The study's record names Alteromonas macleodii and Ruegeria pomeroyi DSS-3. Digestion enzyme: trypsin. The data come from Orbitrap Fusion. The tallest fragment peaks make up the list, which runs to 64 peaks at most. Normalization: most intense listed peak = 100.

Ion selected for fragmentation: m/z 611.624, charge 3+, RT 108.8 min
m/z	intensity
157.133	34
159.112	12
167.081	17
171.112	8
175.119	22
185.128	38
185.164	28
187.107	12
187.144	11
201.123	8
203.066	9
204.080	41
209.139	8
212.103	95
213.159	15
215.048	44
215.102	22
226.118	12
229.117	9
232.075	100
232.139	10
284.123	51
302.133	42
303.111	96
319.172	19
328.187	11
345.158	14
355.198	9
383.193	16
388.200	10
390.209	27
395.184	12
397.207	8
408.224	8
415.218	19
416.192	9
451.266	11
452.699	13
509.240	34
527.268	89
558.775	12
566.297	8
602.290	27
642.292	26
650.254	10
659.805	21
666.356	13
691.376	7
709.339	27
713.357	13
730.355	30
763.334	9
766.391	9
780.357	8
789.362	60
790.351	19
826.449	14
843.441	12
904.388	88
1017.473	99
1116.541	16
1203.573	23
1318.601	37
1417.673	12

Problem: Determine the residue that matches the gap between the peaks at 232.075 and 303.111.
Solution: Observed difference: 71.036. Matching residue: alanine (A). Residue mass: 71.037.

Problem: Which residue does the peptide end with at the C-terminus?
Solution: Residue: arginine (R).

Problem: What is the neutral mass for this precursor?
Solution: 1831.850 Da, where the mass equals 3 times (m/z − 1.00728).

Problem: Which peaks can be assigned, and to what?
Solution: 232.08 b2, 1017.47 y9, 303.11 b3, 527.27 y5, 904.39 y8, 789.36 y7, 284.12 int. VDS-18, 302.13 int. VDS, 204.08 a2, 185.13 int. AI, 1318.60 y12, 509.24 y9(2+), 157.13 int. AI-28, 185.16 int. IV-28, 709.34 y13(2+), 602.29 y11(2+), 390.21 y4, 642.29 y6, 1203.57 y11, 215.10 int. VD, 175.12 y1, 659.81 y12(2+), 319.17 y3, 415.22 int. IVDS, 1116.54 y10, 213.16 int. IV, 345.16 int. C(+57.02)AI, 452.70 y8(2+), 159.11 int. SV-28, 395.18 y7(2+), 558.78 y10(2+), 1417.67 y13, 187.11 int. SV, 328.19 int. IVD, 232.14 y2, 388.20 a4, 203.07 int. DS, 229.12 int. LD, 416.19 b4, 201.12 int. LD-28

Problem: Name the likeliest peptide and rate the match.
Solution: AC(+57.02)AIVDSVLDFDHASGR
Confidence in the match: near certain